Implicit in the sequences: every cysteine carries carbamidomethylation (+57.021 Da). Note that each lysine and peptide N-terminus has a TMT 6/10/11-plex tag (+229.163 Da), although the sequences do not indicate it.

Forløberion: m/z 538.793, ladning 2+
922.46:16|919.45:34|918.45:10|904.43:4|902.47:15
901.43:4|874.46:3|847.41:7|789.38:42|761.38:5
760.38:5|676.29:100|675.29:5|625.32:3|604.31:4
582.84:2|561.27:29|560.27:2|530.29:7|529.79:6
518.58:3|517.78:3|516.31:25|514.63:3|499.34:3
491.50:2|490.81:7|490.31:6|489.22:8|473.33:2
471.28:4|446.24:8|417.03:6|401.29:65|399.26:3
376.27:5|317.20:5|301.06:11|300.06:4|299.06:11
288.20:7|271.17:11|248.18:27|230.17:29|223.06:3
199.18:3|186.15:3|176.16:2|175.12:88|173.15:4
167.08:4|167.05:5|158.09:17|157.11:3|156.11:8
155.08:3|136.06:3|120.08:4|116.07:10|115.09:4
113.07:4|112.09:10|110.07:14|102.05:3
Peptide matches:
  SEDDILR: 90%
  SEDDLLR: 10%
The sequence fits with Ile and with Leu.
Modified residues: only the fixed ones
Calculated monoisotopic mass: 1075.5712 Da
Cleavages seen: 6 of 6
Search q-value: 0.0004
Measured neutral mass: 1075.571 Da
Labelled peaks for the leading candidate:
* 102.05 = immonium E
* 112.09 = immonium R-NH3
* 157.11 = y1-H2O
* 158.09 = y1-NH3
* 175.12 = y1
* 230.17 = intact tag
* 271.17 = y2-NH3
* 288.20 = y2
* 317.20 = b1
* 401.29 = y3
* 446.24 = b2
* 516.31 = y4
* 529.79 = parent-H2O^2
* 530.29 = parent-H2O^2 iso1
* 561.27 = b3
* 676.29 = b4
* 760.38 = y6
* 761.38 = a5
* 789.38 = b5
* 874.46 = a6
* 902.47 = b6

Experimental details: Sample organism: Danio rerio. The sample: material: liver; extract: IMAC phosphopeptide enrichment; tmt mix: wild type and elovl6 knockout livers. The digestion used trypsin. The instrument in this experiment was Q Exactive Plus; ions were fragmented by HCD.